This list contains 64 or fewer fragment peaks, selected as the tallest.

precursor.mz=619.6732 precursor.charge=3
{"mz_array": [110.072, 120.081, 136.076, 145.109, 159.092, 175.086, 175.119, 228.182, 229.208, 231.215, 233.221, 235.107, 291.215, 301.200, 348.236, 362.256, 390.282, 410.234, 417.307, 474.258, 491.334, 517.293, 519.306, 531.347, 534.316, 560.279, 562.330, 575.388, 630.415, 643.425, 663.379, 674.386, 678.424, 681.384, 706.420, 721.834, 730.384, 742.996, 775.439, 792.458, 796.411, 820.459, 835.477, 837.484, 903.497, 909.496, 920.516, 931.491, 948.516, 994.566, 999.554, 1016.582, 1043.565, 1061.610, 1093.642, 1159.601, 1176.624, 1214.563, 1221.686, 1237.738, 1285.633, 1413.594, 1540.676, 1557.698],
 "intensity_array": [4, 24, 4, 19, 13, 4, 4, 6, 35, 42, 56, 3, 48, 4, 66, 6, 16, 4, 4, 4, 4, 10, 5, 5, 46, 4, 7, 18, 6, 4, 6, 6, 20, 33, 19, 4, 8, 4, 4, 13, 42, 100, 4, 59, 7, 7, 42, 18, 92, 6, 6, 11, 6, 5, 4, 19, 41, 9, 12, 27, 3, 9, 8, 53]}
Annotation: [(291.215, "y1"), (348.236, "y2"), (534.316, "y3"), (681.384, "y4"), (796.411, "y5"), (909.496, "y6"), (417.307, "b1"), (706.420, "b4"), (820.459, "b5"), (948.516, "b6"), (1061.610, "b7"), (1176.624, "b8"), (517.293, "y3-NH3"), (931.491, "b6-NH3"), (1159.601, "b8-NH3"), (678.424, "a4"), (120.081, "immonium F"), (159.092, "immonium W"), (145.109, "whole tag")]
First choice: [+144.1021]-K[+144.1021]TGMNQIDFWGK[+144.1021]
Assignment confidence: 0.99
Mods: an iTRAQ 4-plex tag on the N-terminus, an iTRAQ 4-plex tag on K1 and an iTRAQ 4-plex tag on K12
Molecular formula: C76[13C]9H133N20[15N]3O21S
Monoisotopic mass: 1855.9980 Da
Bonds covered: 9 of 11
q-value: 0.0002
Measured neutral mass: 1855.998 Da
Order taken from the database: T2-M4

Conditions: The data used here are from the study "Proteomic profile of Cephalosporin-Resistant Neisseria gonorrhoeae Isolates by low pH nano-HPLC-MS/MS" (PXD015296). The biological material was derived from Neisseria gonorrhoeae. The sample: material: cells; medium: GC agar; time: 20 h growth; extract: whole-cell lysate, tryptic peptides; itraq channels: reference strain ATCC 49226 (114) and three cephalosporin-resistant clinical isolates (115, 116, 117). The protease here was trypsin. The experiment used Q Exactive as its mass spectrometer.